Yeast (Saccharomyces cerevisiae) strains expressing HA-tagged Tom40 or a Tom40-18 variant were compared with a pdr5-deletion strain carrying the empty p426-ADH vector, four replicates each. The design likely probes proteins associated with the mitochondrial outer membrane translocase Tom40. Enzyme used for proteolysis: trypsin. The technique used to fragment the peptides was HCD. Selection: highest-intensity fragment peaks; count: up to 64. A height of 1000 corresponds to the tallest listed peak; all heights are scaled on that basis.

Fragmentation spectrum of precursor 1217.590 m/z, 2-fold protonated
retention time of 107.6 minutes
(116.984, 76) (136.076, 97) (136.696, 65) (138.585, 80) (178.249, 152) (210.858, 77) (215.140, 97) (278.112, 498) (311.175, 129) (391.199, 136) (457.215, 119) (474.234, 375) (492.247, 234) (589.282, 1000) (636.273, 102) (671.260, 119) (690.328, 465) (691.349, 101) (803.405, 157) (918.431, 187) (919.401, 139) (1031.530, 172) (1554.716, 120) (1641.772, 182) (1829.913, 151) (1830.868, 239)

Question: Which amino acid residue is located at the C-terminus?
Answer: K (lysine).

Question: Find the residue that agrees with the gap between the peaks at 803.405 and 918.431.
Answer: Measured gap 115.026 versus residue mass 115.027: a match to aspartate (D).

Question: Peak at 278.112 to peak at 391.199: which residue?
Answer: Gap 113.087: leucine or isoleucine (L/I), residue mass 113.084.

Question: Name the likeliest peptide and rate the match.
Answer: YNLTISTSFDNFLDLTPSEEK
Probability: 99%

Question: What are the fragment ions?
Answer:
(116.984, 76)[?] (136.076, 97)[immonium Y] (136.696, 65)[?] (138.585, 80)[?] (178.249, 152)[?] (210.858, 77)[?] (215.140, 97)[internal LT] (278.112, 498)[b2] (311.175, 129)[?] (391.199, 136)[b3] (457.215, 119)[?] (474.234, 375)[b4-H2O] (492.247, 234)[b4] (589.282, 1000)[y5] (636.273, 102)[?] (671.260, 119)[?] (690.328, 465)[y6] (691.349, 101)[?] (803.405, 157)[y7] (918.431, 187)[y8] (919.401, 139)[?] (1031.530, 172)[y9] (1554.716, 120)[y13] (1641.772, 182)[y14] (1829.913, 151)[?] (1830.868, 239)[?]

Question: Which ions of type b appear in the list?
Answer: b2, b3 and b4.

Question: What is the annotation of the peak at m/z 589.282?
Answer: Peak m/z 589.282 -> y5: the last 5 residues (PSEEK), charge 1+.

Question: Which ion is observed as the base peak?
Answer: The peak at m/z 589.282 is assigned to y5, which represents the last 5 residues (PSEEK), charge 1+.

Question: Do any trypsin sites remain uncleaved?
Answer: Zero.